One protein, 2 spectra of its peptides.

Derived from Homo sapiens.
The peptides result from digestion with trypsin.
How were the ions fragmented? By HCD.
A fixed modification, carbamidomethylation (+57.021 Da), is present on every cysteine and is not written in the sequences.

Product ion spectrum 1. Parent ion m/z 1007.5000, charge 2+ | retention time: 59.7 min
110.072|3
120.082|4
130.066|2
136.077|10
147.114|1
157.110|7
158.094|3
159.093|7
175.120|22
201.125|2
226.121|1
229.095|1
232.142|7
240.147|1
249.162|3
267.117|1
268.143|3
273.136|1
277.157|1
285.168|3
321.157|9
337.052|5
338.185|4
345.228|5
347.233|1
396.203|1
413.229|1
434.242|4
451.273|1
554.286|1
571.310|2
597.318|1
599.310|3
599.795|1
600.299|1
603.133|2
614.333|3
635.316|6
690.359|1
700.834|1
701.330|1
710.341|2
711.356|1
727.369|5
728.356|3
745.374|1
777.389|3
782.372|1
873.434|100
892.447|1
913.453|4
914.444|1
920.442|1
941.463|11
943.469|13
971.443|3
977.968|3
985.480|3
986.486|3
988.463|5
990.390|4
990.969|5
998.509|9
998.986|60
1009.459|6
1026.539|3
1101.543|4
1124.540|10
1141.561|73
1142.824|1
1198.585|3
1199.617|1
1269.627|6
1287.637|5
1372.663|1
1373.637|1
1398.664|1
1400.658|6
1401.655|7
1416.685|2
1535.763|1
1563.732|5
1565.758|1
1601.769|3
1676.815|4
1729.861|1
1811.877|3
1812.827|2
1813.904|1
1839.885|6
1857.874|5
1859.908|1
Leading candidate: RQQWQWIDGAMYLYR
Assignment confidence: 0.99
Could also be: none
Peak assignments: 136.077 (Imm-Y) | 157.110 (y1-H2O) | 158.094 (y1-NH3) | 159.093 (Imm-W) | 175.120 (y1) | 249.162 (internal YL-CO) | 268.143 (b2-NH3) | 277.157 (internal YL) | 285.168 (b2) | 321.157 (y2-NH3) | 338.185 (y2) | 396.203 (b3-NH3) | 413.229 (b3) | 434.242 (y3-NH3) | 451.273 (y3) | 599.310 (b4) | 599.795 (b9 2+) | 600.299 (b9 2+ isotope) | 614.333 (y4) | 635.316 (b10 2+) | 700.834 (b11 2+) | 701.330 (b11 2+ isotope) | 710.341 (b5-NH3) | 727.369 (b5) | 728.356 (y5-NH3) | 745.374 (y5) | 782.372 (b12 2+) | 873.434 (y7) | 913.453 (b6) | 920.442 (b14 2+) | 971.443 (y8-NH3) | 988.463 (y8) | 998.986 (p-NH3 2+) | 1026.539 (b7) | 1101.543 (y9) | 1124.540 (b8-NH3) | 1141.561 (b8) | 1198.585 (b9) | 1269.627 (b10) | 1287.637 (y10) | 1372.663 (a11) | 1398.664 (y11-NH3) | 1400.658 (b11) | 1401.655 (b11 isotope) | 1563.732 (b12) | 1601.769 (y12) | 1676.815 (b13) | 1811.877 (a14) | 1839.885 (b14) | 1857.874 (y14)

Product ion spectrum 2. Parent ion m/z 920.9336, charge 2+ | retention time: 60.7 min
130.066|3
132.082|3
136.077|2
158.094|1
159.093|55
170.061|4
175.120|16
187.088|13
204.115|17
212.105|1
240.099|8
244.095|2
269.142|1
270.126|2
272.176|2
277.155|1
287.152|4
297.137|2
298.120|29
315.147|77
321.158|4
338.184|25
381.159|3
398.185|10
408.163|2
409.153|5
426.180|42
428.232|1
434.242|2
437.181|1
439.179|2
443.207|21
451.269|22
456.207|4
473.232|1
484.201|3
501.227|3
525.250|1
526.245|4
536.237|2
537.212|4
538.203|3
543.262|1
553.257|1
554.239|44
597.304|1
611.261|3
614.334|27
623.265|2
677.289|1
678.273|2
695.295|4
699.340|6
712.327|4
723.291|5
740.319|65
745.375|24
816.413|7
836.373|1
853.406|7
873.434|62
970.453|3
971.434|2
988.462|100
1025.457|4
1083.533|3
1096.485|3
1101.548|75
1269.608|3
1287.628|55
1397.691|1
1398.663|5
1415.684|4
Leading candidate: [Gln->pyro-Glu]-QQWQWIDGAMYLYR
Assignment confidence: 0.99
Could also be: none
Peak assignments: 136.077 (Imm-Y) | 158.094 (y1-NH3) | 159.093 (Imm-W) | 175.120 (y1) | 212.105 (a2) | 240.099 (b2) | 244.095 (internal DGA) | 277.155 (internal YL) | 287.152 (internal QW-CO) | 315.147 (internal QW) | 321.158 (y2-NH3) | 338.184 (y2) | 398.185 (a3) | 409.153 (b3-NH3) | 426.180 (b3) | 428.232 (internal QWI) | 434.242 (y3-NH3) | 443.207 (internal QWQ) | 451.269 (y3) | 501.227 (internal WQW) | 526.245 (a4) | 537.212 (b4-NH3) | 543.262 (internal QWID) | 554.239 (b4) | 597.304 (y4-NH3) | 614.334 (y4) | 699.340 (y11-H2O 2+) | 712.327 (a5) | 723.291 (b5-NH3) | 740.319 (b5) | 745.375 (y5) | 816.413 (y6) | 836.373 (b6-NH3) | 853.406 (b6) | 873.434 (y7) | 970.453 (y8-H2O) | 971.434 (y8-NH3) | 988.462 (y8) | 1025.457 (b8) | 1083.533 (y9-H2O) | 1096.485 (b9) | 1101.548 (y9) | 1269.608 (y10-H2O) | 1287.628 (y10) | 1398.663 (y11-NH3) | 1415.684 (y11)

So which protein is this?
Regenerating islet-derived protein 4 (REG4, Q9BYZ8).

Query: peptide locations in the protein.
RQQWQWIDGAMYLYR (102-116), QQWQWIDGAMYLYR (103-116).

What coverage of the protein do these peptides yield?
Of the 158 residues in the protein, the peptides cover 15, or 9%.